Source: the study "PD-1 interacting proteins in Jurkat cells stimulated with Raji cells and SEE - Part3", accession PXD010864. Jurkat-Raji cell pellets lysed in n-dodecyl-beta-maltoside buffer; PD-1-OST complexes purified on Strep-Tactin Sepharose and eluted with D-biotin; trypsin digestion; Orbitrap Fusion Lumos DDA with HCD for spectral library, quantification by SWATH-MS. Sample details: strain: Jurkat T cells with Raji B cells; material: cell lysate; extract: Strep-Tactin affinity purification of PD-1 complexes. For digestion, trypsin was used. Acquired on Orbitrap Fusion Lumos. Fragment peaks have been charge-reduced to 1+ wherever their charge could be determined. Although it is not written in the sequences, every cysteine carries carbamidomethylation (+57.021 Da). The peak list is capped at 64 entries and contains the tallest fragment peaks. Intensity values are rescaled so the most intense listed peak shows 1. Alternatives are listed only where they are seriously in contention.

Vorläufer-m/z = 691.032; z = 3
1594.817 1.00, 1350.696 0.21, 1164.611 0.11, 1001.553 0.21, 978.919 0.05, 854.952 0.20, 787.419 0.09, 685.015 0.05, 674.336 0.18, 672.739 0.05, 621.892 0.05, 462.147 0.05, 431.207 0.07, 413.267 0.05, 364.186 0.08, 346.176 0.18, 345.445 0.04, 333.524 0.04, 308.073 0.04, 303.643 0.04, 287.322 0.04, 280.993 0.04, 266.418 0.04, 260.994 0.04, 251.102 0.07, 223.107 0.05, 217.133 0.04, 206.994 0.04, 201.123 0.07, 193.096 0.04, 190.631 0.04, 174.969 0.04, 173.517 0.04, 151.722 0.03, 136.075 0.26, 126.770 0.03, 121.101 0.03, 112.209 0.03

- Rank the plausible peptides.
  YSLLPFWYTLLYQAHR (firm)

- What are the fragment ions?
  immonium Y: 136.075
int SL: 201.123
a2: 223.107
b2: 251.102
b3-H2O: 346.176
b3: 364.186
int PFW: 431.207
y5: 674.336
y6: 787.419
y8: 1001.553
y9: 1164.611
y10: 1350.696
y12: 1594.817

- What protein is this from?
  Neutral alpha-glucosidase AB (GANAB, Q14697), residues 705 to 720.

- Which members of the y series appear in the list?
  y5, y6, y8, y9, y10 and y12.